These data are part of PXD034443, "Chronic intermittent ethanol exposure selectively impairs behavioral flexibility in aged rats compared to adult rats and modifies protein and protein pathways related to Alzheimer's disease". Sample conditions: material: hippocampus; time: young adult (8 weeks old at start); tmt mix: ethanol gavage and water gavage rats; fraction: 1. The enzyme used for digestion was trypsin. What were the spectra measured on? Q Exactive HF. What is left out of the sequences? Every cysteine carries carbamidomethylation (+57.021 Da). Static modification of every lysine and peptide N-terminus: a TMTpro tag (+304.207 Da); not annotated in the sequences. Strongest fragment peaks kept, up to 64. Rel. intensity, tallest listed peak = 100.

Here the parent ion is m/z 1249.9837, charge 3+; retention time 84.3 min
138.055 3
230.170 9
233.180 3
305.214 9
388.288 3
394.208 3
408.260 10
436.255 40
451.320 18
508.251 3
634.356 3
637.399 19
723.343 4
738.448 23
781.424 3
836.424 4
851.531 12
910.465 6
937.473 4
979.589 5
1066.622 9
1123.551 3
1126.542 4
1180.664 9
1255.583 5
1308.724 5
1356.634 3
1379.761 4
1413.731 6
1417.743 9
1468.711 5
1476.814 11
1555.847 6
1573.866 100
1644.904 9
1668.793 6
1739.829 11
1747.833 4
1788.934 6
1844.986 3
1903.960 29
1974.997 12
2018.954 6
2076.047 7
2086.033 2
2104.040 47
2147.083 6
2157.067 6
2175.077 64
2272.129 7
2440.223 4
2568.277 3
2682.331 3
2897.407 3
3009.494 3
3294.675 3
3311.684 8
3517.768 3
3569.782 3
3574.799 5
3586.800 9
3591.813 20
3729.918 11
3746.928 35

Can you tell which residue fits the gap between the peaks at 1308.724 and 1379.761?
The residue matching the gap of 71.037 is alanine (A), residue mass 71.037.

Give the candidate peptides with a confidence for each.
  MPTFESEETKDAEAPPAQNSQLTWK	very high

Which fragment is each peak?
451.320 y1, 637.399 y2, 738.448 y3, 851.531 y4, 979.589 y5, 1066.622 y6, 1180.664 y7, 1308.724 y8, 1379.761 y9, 1476.814 y10, 1573.866 y11, 1644.904 y12, 1844.986 y14, 436.255 b1, 634.356 b3, 781.424 b4, 910.465 b5, 1126.542 b7, 1255.583 b8, 1356.634 b9, 1788.934 b10, 1903.960 b11, 1974.997 b12, 2104.040 b13, 2175.077 b14, 2272.129 b15, 2440.223 b17, 2568.277 b18, 2682.331 b19, 2897.407 b21, 1555.847 y11-18, 3294.675 y24-18, 2086.033 b13-18, 2157.067 b14-18, 408.260 a1, 2076.047 a13, 2147.083 a14, 394.208 int(PPAQ), 508.251 int(PPAQN), 305.214 whole tag

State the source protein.
Striatin-3 (Strn3, P58405), residues 147 to 171.

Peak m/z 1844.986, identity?
At m/z 1844.986 the ion is y14, which denotes the last 14 residues (AEAPPAQNSQLTWK), charge 1+.

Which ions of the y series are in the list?
y1, y2, y3, y4, y5, y6, y7, y8, y9, y10, y11, y12 and y14.